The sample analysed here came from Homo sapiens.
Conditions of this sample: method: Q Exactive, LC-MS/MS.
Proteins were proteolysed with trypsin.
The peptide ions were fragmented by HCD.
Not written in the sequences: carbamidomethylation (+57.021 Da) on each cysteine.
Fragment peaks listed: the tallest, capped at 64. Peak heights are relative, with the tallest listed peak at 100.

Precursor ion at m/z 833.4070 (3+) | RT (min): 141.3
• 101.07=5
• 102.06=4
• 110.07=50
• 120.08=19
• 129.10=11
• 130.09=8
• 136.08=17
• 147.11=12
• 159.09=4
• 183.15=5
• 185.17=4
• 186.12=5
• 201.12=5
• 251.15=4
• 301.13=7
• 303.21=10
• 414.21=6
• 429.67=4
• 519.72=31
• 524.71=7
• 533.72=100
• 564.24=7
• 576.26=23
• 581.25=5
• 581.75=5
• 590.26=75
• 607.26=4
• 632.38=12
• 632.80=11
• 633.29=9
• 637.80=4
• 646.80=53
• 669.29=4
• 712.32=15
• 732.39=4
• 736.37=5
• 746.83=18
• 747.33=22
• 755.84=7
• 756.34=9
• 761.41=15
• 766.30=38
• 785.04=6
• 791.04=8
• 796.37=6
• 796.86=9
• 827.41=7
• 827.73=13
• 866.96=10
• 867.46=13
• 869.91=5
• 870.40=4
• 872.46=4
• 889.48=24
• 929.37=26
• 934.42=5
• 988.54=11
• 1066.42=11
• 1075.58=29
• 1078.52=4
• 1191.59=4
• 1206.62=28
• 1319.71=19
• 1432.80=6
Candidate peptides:
  YERDSN(+0.98)YHLLMSVQESLERK, probability 99%
Elemental formula: C107H168N30O37S
Calculated monoisotopic mass: 2497.1907 Da
Bond coverage: 13 of 19
Source protein: Glutamate dehydrogenase 1, mitochondrial (GLUD1, P00367)
Residues: 458-477
Protein's organism: Homo sapiens
Observed mass: 2497.199 Da
Ion assignments:
ion	m/z
b8(2+)	533.72
b9(2+)	590.26
b10(2+)	646.80
immonium H	110.07
b6	766.30
y9	1075.58
y10	1206.62
b7	929.37
y7	889.48
b12-H2O(2+) isotope	747.33
y11	1319.71
b12-H2O(2+)	746.83
immonium Y	136.08
y6	761.41
b11(2+)	712.32
parent-NH3(3+)	827.73
y14(2+) isotope	867.46
y1	147.11
y5	632.38
b8	1066.42
y1-H2O	129.10
y8	988.54
y14(2+)	866.96
y2	303.21
b13-NH3(2+)	796.86
b12(2+) isotope	756.34
y1-NH3	130.09
b12(2+)	755.84
b8-H2O(2+)	524.71
b4	564.24
internal-YH	301.13
parent-H2O(3+)	827.41
b13-H2O(2+)	796.37
y12	1432.80
internal-YHL	414.21
immonium Q	101.07
internal-SL	201.12
b9-H2O(2+) isotope	581.75
b9-H2O(2+)	581.25
immonium E	102.06
internal-HL	251.15
b10-H2O(2+)	637.80